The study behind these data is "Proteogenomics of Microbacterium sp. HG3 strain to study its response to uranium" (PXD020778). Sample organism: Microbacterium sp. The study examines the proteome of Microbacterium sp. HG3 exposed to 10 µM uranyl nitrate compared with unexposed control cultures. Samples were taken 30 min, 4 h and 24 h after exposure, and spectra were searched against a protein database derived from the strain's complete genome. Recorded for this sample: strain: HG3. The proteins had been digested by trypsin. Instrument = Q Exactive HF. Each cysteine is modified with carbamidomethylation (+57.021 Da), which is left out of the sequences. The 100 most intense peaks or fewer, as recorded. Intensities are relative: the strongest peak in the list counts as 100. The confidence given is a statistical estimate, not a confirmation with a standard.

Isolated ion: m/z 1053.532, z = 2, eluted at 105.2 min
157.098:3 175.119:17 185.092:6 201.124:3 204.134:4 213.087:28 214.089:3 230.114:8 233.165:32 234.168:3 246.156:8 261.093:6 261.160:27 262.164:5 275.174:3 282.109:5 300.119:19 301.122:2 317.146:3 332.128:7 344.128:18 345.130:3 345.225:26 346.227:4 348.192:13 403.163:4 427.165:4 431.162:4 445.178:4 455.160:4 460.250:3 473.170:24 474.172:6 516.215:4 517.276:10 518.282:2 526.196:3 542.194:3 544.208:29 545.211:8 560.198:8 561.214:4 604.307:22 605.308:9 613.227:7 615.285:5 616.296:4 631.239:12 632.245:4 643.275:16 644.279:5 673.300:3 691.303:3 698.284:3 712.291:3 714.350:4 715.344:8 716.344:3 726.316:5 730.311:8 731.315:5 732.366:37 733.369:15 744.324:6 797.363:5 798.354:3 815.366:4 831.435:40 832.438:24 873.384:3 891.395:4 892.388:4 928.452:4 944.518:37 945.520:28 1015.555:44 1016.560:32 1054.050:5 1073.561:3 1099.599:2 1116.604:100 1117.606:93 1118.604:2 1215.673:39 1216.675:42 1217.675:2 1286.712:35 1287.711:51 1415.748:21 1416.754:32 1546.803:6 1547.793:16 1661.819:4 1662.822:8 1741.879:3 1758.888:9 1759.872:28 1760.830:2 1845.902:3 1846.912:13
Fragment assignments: 175.119: y1, 246.156: y2, 345.225: y3, 460.250: y4, 517.276: y5, 604.307: y6, 732.366: y7, 831.435: y8, 944.518: y9, 1015.555: y10, 1116.604: y11, 1215.673: y12, 1286.712: y13, 1415.748: y14, 1546.803: y15, 1661.819: y16, 1758.888: y17, 1845.902: y18, 261.160: b2, 348.192: b3, 891.395: b8, 714.350: y7-H2O, 715.344: y7-NH3, 673.300: b6-H2O, 873.384: b8-H2O, 233.165: a2, 157.098: int(SP-CO), 185.092: int(SP), 201.124: int(LS), 213.087: int(PD), 261.093: int(ME), 282.109: int(SPD-H2O), 300.119: int(SPD), 332.128: int(MEA), 344.128: int(PDM), 431.162: int(SPDM), 473.170: int(PDME), 544.208: int(PDMEA), 643.275: int(PDMEAV), 214.089: int(PD) iso1, 234.168: a2 iso1, 262.164: b2 iso1, 301.122: int(SPD) iso1, 345.130: int(PDM) iso1, 346.227: y3 iso1, 474.172: int(PDME) iso1, 518.282: y5 iso1, 545.211: int(PDMEA) iso1, 605.308: y6 iso1, 644.279: int(PDMEAV) iso1, 716.344: y7-NH3 iso1, 733.369: y7 iso1, 832.438: y8 iso1, 945.520: y9 iso1, 1016.560: y10 iso1, 1117.606: y11 iso1, 1118.604: y11 iso2, 1216.675: y12 iso1, 1217.675: y12 iso2, 1287.711: y13 iso1, 1416.754: y14 iso1
Suggested sequence: FLSPDMEAVTALVQSGDVAR
Confidence: firm
Explained intensity: 83%
Backbone bonds with an ion: 18 of 19
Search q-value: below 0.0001
Precursor neutral mass: 2105.049 Da
Order not shown by the fragments: F1-L2